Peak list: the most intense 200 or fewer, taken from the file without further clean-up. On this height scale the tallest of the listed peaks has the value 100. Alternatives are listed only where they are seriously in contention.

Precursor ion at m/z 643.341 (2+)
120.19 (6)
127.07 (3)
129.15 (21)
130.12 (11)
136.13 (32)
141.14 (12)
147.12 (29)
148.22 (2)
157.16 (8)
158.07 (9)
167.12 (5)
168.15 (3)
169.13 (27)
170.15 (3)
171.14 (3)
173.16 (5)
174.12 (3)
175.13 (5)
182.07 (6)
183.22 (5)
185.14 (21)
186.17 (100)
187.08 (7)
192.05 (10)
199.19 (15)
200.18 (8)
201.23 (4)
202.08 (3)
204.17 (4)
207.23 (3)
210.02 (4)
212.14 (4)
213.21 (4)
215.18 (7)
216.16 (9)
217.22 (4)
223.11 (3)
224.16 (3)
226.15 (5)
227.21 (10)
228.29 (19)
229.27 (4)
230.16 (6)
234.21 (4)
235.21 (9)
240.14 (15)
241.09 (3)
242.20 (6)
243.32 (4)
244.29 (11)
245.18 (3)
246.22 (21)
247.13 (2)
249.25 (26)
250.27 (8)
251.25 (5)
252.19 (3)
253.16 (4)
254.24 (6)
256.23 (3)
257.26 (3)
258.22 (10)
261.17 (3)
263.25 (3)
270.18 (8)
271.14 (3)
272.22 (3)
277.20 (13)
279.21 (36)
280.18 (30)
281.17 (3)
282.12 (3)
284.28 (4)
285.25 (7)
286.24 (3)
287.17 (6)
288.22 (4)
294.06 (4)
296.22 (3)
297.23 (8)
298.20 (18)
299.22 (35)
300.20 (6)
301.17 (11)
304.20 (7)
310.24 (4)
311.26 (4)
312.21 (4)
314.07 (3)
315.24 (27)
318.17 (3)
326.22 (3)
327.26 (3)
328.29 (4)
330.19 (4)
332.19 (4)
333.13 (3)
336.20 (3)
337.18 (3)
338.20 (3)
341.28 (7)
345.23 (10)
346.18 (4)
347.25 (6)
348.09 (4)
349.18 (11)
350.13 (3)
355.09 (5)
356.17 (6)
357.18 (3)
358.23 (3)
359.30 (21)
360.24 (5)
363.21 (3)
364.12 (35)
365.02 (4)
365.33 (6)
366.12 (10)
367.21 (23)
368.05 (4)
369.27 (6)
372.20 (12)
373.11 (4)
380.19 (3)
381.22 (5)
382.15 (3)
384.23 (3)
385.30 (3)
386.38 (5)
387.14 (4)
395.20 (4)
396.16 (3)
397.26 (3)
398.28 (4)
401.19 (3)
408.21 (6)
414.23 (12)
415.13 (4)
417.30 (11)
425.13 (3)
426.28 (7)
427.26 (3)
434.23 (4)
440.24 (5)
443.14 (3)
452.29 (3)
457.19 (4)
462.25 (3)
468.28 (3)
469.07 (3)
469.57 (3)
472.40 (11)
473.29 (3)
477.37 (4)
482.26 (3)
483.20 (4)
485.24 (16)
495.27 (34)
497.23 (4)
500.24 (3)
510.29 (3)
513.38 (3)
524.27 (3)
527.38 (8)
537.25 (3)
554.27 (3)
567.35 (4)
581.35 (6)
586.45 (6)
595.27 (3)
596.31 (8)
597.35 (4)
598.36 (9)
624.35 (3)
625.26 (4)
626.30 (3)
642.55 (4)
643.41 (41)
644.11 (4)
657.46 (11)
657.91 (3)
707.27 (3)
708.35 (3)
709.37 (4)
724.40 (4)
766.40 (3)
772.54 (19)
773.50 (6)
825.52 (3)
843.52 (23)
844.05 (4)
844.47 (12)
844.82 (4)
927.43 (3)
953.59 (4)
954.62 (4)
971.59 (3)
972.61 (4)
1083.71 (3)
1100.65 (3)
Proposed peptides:
* ANEQADANIIVK (0.99)
Chemical formula: C54H92N16O20; Calculated monoisotopic mass: 1284.6674 Da; Share of listed intensity explained: 27%; Bond coverage: 10 of 11; Order not fixed by the main ion series: A1-N2
Peak labels: 129.15: y1-H2O | 147.12: y1 | 158.07: a2 | 169.13: b2-NH3 | 186.17: b2 | 228.29: y2-H2O | 246.22: y2 | 287.17: a3 | 297.23: b3-H2O | 298.20: b3-NH3 | 315.24: b3 | 359.30: y3 | 360.24: y3 isotope | 472.40: y4 | 473.29: y4 isotope | 497.23: b5-NH3 | 586.45: y5 | 657.46: y6 | 772.54: y7 | 773.50: y7 isotope | 825.52: y8-H2O | 843.52: y8 | 927.43: b9 | 953.59: y9-H2O | 971.59: y9 | 1100.65: y10

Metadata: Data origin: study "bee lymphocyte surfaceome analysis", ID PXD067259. Sampled organism(s): Apis mellifera. Conditions of this sample: material: hemocytes; extract: cell-surface tryptic shaving peptides. Enzyme used for proteolysis: trypsin. Note that the data were acquired on Orbitrap Exploris 240 with HCD fragmentation. The fragment scans are low resolution (about ±0.5 m/z).